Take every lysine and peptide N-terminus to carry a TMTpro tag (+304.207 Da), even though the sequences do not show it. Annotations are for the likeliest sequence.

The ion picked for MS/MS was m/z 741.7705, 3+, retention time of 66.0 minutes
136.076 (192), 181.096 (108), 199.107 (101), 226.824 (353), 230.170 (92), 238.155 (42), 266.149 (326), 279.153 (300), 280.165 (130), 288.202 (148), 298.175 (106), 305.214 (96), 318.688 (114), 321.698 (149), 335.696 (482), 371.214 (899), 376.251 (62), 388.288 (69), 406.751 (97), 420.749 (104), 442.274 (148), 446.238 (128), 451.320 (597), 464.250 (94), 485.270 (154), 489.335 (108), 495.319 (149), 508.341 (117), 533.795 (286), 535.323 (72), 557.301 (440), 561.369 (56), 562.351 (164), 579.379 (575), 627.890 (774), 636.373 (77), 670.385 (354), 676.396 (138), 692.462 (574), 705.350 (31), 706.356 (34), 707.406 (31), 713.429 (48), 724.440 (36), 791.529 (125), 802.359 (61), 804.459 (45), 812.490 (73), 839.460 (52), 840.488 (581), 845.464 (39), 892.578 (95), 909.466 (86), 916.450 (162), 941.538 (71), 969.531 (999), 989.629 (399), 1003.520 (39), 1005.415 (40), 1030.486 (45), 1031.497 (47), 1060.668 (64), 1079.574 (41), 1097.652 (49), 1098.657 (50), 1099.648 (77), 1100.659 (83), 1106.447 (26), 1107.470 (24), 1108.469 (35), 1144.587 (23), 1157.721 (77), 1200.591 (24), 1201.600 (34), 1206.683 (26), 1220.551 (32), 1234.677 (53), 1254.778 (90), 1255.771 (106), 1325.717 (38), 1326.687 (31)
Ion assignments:
  181.096 int(PT-H2O)
  199.107 int(PT)
  266.149 int(PPA)
  279.153 b2 2+
  280.165 int(PTV-H2O)
  298.175 int(PTV)
  305.214 tag ion
  335.696 b3 2+
  371.214 b4 2+
  420.749 b5 2+
  442.274 b1
  451.320 y1
  464.250 int(PPAPT)
  485.270 b6 2+
  495.319 y6 2+
  533.795 b7 2+
  557.301 b2
  561.369 y2-H2O
  562.351 y2-NH3
  579.379 y2
  627.890 y9 2+
  670.385 b3
  692.462 y3
  791.529 y4
  812.490 a5
  840.488 b5
  892.578 y5
  941.538 a6
  969.531 b6
  989.629 y6
  1060.668 y7
  1157.721 y8
  1206.683 a9
  1234.677 b9
  1254.778 y9
  1255.771 y9 isotope
Candidate: HDLAVEPPAPTVLQK
Estimated confidence: 99%
Other candidates: none found
Mods: only the fixed ones; Formula: C89[13C]14H169N21[15N]4O28; Theoretical neutral mass: 2222.2920 Da; Precursor mass error: -1.0 ppm; Explained intensity: 75%; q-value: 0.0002
Looks chimeric with: AIM(+15.99)ASDLGLNPNSAGSDIR, charge 3, m/z 741.38; its peaks: y2 288.202, b2 489.335, b3 636.373, y7 705.350, b4 707.406, b6 909.466, y9 916.450, y10 1030.486, b8 1079.574, y12 1200.591

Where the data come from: Digested with trypsin. These spectra were measured on Orbitrap Fusion Lumos.